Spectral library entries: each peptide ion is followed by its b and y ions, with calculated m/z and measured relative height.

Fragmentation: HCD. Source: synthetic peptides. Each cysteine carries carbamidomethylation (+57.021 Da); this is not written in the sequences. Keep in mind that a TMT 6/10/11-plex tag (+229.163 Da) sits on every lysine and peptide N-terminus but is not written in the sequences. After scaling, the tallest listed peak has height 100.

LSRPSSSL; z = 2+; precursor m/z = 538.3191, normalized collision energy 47
pk 733.384 39 y7
pk 646.352 7 y6
pk 586.387 7 b3
pk 490.251 85 y5
pk 472.772 24 b7²⁺
pk 430.286 61 b2
pk 429.256 37 b6²⁺
pk 393.198 7 y4
pk 385.740 7 b5²⁺
pk 343.254 100 b1
pk 306.166 12 y3
pk 219.134 61 y2
pk 132.102 59 y1

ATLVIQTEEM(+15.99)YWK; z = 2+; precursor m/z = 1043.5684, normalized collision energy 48
pk 855.550 5 b6
pk 727.492 13 b5
pk 725.418 4 y3
pk 614.407 54 b4
pk 562.355 15 y2
pk 515.339 84 b3
pk 402.255 100 b2
pk 376.276 28 y1
pk 301.207 56 b1

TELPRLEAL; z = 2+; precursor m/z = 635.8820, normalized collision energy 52
pk 940.546 1 y8
pk 811.504 4 y7
pk 698.420 13 y6
pk 670.397 4 b4
pk 601.367 1 y5
pk 573.345 47 b3
pk 460.260 100 b2
pk 413.753 4 b5²⁺
pk 331.218 18 b1
pk 203.139 5 y2
pk 132.102 13 y1

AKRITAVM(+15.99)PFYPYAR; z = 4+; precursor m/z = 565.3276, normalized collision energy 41
pk 913.457 19 y7
pk 816.404 9 y6
pk 795.484 2 b10²⁺
pk 673.423 28 b8²⁺
pk 669.336 40 y5
pk 599.905 61 b7²⁺
pk 550.371 37 b6²⁺
pk 530.658 1 b10³⁺
pk 514.853 10 b5²⁺
pk 506.272 100 y4
pk 481.635 3 b9³⁺
pk 449.285 78 b8³⁺
pk 409.219 17 y3
pk 407.787 4 b3²⁺
pk 400.273 44 b7³⁺
pk 367.250 17 b6³⁺
pk 343.571 5 b5³⁺
pk 272.194 2 b3³⁺
pk 253.640 12 y4²⁺
pk 246.156 7 y2
pk 175.119 36 y1